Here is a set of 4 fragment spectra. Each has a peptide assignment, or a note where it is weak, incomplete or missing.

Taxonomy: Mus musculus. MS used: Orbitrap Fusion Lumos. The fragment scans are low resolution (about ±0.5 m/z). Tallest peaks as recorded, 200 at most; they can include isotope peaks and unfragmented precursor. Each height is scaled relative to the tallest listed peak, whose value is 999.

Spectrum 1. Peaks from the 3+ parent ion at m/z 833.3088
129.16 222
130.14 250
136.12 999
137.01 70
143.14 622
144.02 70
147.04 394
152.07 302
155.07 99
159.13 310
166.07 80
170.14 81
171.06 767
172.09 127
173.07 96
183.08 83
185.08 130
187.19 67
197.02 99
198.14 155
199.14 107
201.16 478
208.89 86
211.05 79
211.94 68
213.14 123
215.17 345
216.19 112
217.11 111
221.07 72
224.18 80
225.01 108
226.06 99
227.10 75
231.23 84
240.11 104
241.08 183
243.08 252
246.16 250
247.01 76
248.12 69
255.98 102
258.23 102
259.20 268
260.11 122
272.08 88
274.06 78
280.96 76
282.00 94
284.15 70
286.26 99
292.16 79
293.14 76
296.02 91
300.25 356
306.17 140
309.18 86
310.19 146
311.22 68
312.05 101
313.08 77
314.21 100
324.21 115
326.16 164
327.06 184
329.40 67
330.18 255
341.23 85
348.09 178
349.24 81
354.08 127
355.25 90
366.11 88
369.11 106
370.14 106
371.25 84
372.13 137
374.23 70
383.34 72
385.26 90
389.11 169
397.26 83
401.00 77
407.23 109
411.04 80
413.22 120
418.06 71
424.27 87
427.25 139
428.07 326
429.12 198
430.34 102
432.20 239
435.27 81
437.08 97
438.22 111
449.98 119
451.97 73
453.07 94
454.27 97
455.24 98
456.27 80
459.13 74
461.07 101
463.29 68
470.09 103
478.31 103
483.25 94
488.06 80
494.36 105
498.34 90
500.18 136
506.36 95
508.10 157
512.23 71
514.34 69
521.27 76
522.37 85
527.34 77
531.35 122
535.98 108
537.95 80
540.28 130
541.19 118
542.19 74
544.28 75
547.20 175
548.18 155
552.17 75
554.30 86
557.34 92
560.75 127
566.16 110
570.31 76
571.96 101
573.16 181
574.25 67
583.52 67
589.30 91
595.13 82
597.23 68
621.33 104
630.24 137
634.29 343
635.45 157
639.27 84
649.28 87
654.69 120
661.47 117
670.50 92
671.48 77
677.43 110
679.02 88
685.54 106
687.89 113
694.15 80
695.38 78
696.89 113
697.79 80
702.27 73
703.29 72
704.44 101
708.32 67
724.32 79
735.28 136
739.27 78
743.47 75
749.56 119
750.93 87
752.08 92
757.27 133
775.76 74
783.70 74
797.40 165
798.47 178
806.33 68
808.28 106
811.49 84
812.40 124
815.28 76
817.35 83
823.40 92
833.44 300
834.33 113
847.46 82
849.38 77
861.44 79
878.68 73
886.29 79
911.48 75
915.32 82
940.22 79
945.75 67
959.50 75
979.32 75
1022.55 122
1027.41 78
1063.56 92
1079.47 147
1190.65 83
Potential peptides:
1) VAELEEEQS[Phospho]QGSS[Phospho]S[Phospho]YSDWVK	0.40
2) VAELEEEQSQGS[Phospho]S[Phospho]S[Phospho]YSDWVK	0.25
3) VAELEEEQS[Phospho]QGS[Phospho]S[Phospho]SYSDWVK	0.15
4) VAELEEEQS[Phospho]QGS[Phospho]SS[Phospho]YSDWVK	0.15
These differ only in where the modification sits.
Species: Mus musculus
Labelled peaks (first sequence): 136.12 = immonium Y, 171.06 = b2, 143.14 = a2, 147.04 = y1, 300.25 = b3, 634.29 = y5, 159.13 = immonium W, 246.16 = y2, 432.20 = y3, 547.20 = y4, 797.40 = y6, 413.22 = b4, 272.08 = a3, 702.27 = y11++

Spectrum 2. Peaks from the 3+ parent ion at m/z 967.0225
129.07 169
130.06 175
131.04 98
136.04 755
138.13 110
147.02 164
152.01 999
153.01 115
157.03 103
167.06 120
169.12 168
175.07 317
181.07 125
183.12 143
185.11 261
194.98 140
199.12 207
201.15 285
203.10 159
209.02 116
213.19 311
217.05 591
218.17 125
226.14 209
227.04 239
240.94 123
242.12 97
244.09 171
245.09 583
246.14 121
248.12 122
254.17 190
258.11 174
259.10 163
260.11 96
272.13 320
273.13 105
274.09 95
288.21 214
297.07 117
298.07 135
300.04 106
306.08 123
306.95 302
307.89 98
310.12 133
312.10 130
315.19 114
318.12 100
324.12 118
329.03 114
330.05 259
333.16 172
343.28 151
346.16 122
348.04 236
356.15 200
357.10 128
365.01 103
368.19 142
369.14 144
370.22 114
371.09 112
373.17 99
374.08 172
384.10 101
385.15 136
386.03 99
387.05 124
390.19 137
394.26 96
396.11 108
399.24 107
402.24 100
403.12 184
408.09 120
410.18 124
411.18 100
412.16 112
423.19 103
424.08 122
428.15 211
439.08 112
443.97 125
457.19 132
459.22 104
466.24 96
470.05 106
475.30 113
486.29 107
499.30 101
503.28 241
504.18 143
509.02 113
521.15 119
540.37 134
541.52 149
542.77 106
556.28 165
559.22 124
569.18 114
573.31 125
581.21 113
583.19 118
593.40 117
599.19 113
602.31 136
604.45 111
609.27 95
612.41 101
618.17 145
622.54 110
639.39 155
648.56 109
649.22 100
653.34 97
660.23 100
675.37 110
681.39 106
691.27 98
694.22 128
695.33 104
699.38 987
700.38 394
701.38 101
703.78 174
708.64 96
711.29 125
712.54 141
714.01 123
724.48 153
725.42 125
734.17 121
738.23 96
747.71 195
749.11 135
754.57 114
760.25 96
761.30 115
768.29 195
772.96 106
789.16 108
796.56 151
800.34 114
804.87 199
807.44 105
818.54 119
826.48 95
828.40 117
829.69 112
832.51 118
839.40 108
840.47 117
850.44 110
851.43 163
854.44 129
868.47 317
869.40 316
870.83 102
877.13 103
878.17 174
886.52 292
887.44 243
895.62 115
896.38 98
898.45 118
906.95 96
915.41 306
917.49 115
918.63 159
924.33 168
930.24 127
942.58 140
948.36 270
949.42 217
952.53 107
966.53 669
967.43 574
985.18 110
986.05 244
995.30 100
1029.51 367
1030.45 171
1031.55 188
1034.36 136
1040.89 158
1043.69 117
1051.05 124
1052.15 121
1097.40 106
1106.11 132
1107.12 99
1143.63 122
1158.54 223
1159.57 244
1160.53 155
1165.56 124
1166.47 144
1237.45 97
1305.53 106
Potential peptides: unknown

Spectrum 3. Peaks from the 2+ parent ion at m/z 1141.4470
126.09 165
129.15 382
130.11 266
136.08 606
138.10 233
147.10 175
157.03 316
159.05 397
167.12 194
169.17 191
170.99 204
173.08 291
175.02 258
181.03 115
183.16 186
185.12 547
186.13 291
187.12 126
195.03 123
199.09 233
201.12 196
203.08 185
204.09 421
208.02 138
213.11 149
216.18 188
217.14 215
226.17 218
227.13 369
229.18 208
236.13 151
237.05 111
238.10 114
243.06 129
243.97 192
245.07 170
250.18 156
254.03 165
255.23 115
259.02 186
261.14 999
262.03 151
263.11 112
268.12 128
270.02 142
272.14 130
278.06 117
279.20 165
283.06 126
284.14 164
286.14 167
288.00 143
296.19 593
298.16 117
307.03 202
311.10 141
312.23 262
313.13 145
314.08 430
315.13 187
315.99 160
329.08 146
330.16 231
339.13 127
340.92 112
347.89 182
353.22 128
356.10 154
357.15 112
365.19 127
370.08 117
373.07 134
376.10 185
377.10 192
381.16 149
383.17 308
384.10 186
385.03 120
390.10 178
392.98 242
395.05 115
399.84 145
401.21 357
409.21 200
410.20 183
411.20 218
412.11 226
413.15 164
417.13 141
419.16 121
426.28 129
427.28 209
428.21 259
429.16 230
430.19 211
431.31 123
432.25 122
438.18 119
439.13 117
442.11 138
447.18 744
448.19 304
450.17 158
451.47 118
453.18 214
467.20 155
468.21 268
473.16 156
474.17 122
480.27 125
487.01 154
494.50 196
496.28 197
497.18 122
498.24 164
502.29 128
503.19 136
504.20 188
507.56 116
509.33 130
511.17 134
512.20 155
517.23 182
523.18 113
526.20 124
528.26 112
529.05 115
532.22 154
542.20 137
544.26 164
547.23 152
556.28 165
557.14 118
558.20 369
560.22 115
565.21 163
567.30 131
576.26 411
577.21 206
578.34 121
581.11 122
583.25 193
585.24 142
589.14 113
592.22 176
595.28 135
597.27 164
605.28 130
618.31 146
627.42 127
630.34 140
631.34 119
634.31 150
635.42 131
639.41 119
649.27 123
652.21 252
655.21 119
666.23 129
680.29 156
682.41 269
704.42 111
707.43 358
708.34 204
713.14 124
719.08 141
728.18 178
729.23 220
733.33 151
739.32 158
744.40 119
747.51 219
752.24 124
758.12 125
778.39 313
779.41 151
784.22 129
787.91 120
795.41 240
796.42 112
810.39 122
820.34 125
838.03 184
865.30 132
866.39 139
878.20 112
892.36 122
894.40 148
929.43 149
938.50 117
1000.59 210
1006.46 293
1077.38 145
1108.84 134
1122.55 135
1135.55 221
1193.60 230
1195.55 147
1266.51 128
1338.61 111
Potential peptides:
1) SPESLS[Phospho]S[Phospho]PAMEDLAMEWGGK	0.95
Species: Mus musculus
Labelled peaks: 261.14 = y3, 447.18 = y4, 296.19 = b3-H2O, 185.12 = b2, 314.08 = b3, 204.09 = y2, 576.26 = y5, 159.05 = immonium W, 129.15 = y1-H2O, 707.43 = y6, 401.21 = b4, 157.03 = a2, 778.39 = y7, 383.17 = b4-H2O, 448.19 = y4 iso1, 1006.46 = y9, 1135.55 = y10, 577.21 = y5 iso1, 708.34 = y6 iso1, 167.12 = b2-H2O, 583.25 = b6-H3PO4, 147.10 = y1, 286.14 = a3, 779.41 = y7 iso1, 1266.51 = y11

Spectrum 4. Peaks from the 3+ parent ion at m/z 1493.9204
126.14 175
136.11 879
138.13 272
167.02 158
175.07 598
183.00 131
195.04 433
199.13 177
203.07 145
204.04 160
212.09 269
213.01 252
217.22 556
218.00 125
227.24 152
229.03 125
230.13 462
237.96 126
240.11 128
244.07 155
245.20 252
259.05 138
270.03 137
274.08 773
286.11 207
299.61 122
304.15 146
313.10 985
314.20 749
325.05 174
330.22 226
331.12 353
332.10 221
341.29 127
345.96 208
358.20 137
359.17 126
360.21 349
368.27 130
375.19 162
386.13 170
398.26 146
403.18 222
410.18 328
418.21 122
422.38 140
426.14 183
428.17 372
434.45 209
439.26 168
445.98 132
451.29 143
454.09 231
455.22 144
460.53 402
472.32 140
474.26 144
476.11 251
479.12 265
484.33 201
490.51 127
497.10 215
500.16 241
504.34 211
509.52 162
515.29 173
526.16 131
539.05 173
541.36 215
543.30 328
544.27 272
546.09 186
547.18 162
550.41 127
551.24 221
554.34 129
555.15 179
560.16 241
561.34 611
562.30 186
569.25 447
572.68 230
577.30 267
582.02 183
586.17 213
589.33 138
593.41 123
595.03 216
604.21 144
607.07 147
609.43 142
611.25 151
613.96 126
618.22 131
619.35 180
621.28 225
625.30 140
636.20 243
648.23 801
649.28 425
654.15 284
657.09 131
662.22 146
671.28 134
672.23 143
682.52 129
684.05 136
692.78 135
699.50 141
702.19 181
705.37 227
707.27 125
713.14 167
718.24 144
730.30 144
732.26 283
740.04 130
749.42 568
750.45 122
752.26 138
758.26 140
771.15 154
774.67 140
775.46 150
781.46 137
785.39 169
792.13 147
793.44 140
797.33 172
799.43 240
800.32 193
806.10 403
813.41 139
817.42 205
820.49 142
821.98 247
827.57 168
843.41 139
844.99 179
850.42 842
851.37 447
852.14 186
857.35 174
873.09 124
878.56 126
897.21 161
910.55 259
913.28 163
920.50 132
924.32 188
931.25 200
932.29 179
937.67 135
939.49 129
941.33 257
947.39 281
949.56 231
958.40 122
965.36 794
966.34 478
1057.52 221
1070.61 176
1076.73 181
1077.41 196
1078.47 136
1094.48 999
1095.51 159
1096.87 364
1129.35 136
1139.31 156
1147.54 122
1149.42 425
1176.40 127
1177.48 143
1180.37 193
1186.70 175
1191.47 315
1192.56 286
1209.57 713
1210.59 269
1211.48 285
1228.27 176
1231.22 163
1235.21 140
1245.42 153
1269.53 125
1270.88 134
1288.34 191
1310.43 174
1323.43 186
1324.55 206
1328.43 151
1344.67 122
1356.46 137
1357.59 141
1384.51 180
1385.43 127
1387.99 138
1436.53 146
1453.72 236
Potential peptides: no confident match